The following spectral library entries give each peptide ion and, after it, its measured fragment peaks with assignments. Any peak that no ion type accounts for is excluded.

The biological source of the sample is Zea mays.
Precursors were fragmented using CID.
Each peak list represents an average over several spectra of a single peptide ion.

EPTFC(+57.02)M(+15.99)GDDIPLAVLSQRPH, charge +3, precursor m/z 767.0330
<pre>
(435.12, 95) internal M(+15.99)GDD
(454.26, 132) y8^2
(537.28, 286) y4
(559.32, 615) y10^2
(617.23, 170) b5-H2O
(624.31, 806) y5
(737.40, 1000) y6
(759.40, 219) y14^2
(759.89, 225) y14^2+i
(761.02, 291) prec-H2O^3
(764.27, 126) b6-H2O
(821.28, 67) b7-H2O
(832.91, 275) y15^2
(833.41, 76) y15^2+i
(836.46, 565) y7
(907.50, 566) y8
(912.93, 296) y16^2
(1069.35, 332) b9
(1117.63, 427) y10
(1154.43, 117) a10
(1182.43, 627) b10
</pre>
Reliability: 0.99

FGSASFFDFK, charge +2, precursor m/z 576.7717
<pre>
(274.12, 54) b3-H2O
(276.17, 100) y2-H2O
(292.13, 135) b3
(294.17, 164) y2
(295.14, 92) internal FF
(345.15, 151) b4-H2O
(409.20, 295) y3
(432.18, 72) b5-H2O
(450.19, 78) b5
(466.21, 42) y8-NH3^2
(494.23, 44) y9-H2O^2
(497.20, 61) internal SFFD
(556.27, 210) y4
(703.33, 539) y5
(790.36, 1000) y6
(841.35, 43) b8-H2O
(842.34, 44) b8-H2O+i
(861.40, 295) y7
(948.43, 589) y8
(987.44, 90) y9-H2O
(988.46, 76) y9-H2O+i
(1005.46, 823) y9
</pre>
Reliability: 0.99

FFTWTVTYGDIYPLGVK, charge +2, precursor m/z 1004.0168
<pre>
(378.17, 197) b3-H2O
(396.18, 245) b3
(513.33, 556) y5
(554.27, 155) y10-NH3^2
(564.25, 148) b4-H2O
(582.27, 120) b4
(665.30, 368) b5-H2O
(676.40, 284) y6
(683.31, 398) b5
(704.35, 882) y13-H2O^2
(764.37, 545) b6-H2O
(782.38, 204) b6
(789.48, 225) y7
(865.41, 281) b7-H2O
(904.51, 227) y8
(961.52, 935) y9
(995.52, 521) prec-NH3^2
(996.00, 204) prec-NH3^2+i
(1028.47, 150) b8-H2O
(1124.58, 441) y10
(1225.63, 1000) y11
(1324.69, 200) y12
(1425.74, 179) y13
</pre>
Reliability: 0.99

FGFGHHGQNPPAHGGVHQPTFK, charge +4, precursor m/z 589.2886
<pre>
(294.18, 277) y2
(395.22, 163) y3
(399.17, 235) internal GFGH
(491.71, 351) b9^2
(492.27, 1000) y4
(554.28, 488) y10^2
(603.31, 315) y5-NH3
(620.33, 239) y5
(638.32, 609) y12^2
(668.32, 332) y19^3
(686.85, 891) y13^2
(717.34, 303) y20^3
(736.35, 848) y21^3
(743.87, 214) y14^2
(757.38, 377) y6
(868.38, 305) b8
(904.94, 322) y17^2
(970.50, 518) y9
(982.41, 431) b9
</pre>
Reliability: 0.99